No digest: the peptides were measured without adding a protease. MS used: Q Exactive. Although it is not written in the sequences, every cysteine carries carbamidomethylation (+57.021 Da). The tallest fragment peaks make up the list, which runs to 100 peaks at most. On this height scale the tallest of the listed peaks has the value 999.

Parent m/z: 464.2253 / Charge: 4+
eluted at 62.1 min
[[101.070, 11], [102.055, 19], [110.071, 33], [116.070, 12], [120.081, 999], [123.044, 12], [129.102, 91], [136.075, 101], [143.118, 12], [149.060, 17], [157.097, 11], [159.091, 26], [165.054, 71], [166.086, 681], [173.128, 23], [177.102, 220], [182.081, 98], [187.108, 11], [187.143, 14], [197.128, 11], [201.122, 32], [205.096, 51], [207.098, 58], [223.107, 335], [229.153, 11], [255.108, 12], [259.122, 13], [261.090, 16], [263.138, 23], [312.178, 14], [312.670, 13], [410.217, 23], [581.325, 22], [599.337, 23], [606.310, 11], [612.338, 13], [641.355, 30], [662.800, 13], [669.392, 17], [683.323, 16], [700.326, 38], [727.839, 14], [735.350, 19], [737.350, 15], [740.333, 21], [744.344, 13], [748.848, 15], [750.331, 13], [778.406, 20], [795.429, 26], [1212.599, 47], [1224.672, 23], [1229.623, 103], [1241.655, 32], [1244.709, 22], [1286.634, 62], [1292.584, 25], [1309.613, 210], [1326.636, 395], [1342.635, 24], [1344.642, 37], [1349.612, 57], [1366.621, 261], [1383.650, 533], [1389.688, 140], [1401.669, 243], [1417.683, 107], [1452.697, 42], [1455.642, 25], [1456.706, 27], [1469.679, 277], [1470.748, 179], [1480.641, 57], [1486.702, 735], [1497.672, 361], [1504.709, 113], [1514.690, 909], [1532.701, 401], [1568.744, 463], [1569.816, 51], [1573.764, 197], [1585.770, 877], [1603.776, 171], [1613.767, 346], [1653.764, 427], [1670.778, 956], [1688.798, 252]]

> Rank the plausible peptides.
DRRGRPGDRYDGMVGF
Posterior probability: 99%

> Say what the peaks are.
120.081 F immonium | 129.102 internal-VG-CO | 136.075 Y immonium | 157.097 internal-VG | 166.086 y1 | 205.096 y2-H2O | 223.107 y2 | 255.108 b2-NH3 | 312.178 b5-H2O++ | 312.670 b5-NH3++ | 606.310 b10-H2O++ | 641.355 b5 | 778.406 b7-NH3 | 795.429 b7 | 1212.599 b10-NH3 | 1229.623 b10 | 1326.636 b11-H2O | 1344.642 b11 | 1383.650 b12-H2O | 1401.669 b12 | 1504.709 a13 | 1514.690 b13-H2O | 1532.701 b13 | 1613.767 b14-H2O | 1670.778 b15-H2O | 1688.798 b15

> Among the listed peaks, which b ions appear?
b5, b7, b10, b11, b12, b13 and b15.

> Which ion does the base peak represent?
The peak at m/z 120.081 is F immonium: the immonium ion of phenylalanine.

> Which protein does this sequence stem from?
Heterogeneous nuclear ribonucleoprotein K (Hnrnpk, P61979), residues 324 to 339.

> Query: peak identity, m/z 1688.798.
The signal at m/z 1688.798 corresponds to b15, namely the first 15 residues (DRRGRPGDRYDGMVG), charge 1+.